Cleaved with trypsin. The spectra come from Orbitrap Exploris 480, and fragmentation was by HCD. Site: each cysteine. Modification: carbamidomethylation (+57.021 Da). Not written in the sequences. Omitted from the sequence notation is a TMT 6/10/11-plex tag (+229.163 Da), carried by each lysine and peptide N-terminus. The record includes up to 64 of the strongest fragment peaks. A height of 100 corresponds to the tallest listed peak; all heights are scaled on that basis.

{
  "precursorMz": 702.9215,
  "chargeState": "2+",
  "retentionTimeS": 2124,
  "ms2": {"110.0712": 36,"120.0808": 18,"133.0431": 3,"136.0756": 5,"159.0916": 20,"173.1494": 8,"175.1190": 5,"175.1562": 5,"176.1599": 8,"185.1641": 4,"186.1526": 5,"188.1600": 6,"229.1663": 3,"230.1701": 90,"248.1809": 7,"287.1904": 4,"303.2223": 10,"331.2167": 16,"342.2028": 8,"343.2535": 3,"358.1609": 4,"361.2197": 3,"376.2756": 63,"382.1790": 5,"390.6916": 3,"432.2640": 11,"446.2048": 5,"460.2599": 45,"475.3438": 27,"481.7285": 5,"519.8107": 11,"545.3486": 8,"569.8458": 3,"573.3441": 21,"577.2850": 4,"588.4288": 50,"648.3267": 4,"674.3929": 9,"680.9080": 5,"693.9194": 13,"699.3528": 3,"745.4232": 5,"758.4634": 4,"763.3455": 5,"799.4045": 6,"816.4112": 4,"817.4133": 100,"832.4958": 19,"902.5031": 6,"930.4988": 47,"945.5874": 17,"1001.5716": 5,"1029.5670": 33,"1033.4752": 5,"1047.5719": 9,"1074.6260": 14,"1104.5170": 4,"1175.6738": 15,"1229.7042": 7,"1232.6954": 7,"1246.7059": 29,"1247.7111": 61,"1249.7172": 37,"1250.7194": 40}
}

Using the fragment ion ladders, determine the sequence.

The precursor m/z of 702.9215 at charge 2+ translates to a neutral mass of 1403.828 Da.

y ladder (C-terminus first), start = water + proton (19.018):
y1 376.2756: +357.2578 = K(+229.16)
y2 475.3438: +99.0682 = V
y3 588.4288: +113.0850 = L/I
y5 832.4958: +244.0670 = tentatively D + E, order unknown
y6 945.5874: +113.0916 = L/I
y7 1074.6260: +129.0386 = E
Beyond the last y ion, up to the whole peptide (MH+): 330.21 = T with the terminal +229.16

b series, read from the N-terminus, beginning at a proton (1.007):
b1 331.2167: +330.2094 = T with the terminal +229.16
b2 460.2599: +129.0432 = E
b3 573.3441: +113.0842 = L/I
b5 817.4133: +244.0692 = tentatively D + E, or M(+15.99) + P, order unknown
b6 930.4988: +113.0855 = L/I
b7 1029.5670: +99.0682 = V
Between the last b ion and the whole peptide (MH+ - H2O): 357.26 = K(+229.16)

Combined: TEL{244.0692}LVK. These steps give only the mass of each gap. Each L may be isoleucine.

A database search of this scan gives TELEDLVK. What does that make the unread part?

ED accounts for the 244.0692 gap (calc. 244.070).
Calculated mass 1403.828 Da; observed 1403.828 Da.

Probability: 0.99
Marked peaks:
- whole tag, 230.1701
- a1, 303.2223
- b1, 331.2167
- internal-LED, 358.1609
- y1, 376.2756
- a2, 432.2640
- b2, 460.2599
- y2, 475.3438
- a3, 545.3486
- b3, 573.3441
- y3, 588.4288
- precursor-H2O^2, 693.9194
- b5-H2O, 799.4045
- b5, 817.4133
- y5, 832.4958
- a6, 902.5031
- b6, 930.4988
- y6, 945.5874
- a7, 1001.5716
- b7, 1029.5670
- y7, 1074.6260